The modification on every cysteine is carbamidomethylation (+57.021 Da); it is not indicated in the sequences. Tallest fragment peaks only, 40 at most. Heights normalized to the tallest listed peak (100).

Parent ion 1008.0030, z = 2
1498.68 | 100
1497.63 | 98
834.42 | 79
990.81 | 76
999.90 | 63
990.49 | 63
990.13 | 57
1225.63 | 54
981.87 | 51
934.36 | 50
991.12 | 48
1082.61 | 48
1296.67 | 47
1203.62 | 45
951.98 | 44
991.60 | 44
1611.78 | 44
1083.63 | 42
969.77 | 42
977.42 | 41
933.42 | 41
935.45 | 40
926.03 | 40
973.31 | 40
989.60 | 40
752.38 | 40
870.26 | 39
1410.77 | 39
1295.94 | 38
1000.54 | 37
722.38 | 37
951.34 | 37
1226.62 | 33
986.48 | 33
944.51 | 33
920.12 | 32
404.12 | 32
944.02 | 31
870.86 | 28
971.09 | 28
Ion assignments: 834.42 (y7), 933.42 (y8 +V), 1225.63 (y10 +YE), 1296.67 (y11 +A), 1410.77 (y12 +N), 1497.63 (y13 +S), 1082.61 (b9), 1611.78 (b14), 870.86 (b15 2+ or y15 2+), 1226.62 (y10 13C), 1498.68 (y13 13C)
Assignment: FKEISNAYEVLSDDEKK
ID confidence: confident, 99%
Monoisotopic mass: 2013.9895 Da | Error: +1.0 ppm | Backbone bonds with an ion: 7 of 16 | Precursor neutral mass: 2013.991 Da

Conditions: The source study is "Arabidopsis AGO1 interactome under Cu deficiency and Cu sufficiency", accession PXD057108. Sample origin: Arabidopsis thaliana. Sample details: strain: Col-0; material: seedlings; time: 12 days growth; extract: Strep-Tactin affinity purification of TST-AGO1 complexes. Peptides were generated by digestion with trypsin. Mass spectrometer: Orbitrap Fusion. Fragmentation method: CID. Fragment masses are of low resolution, good to about 0.5 m/z.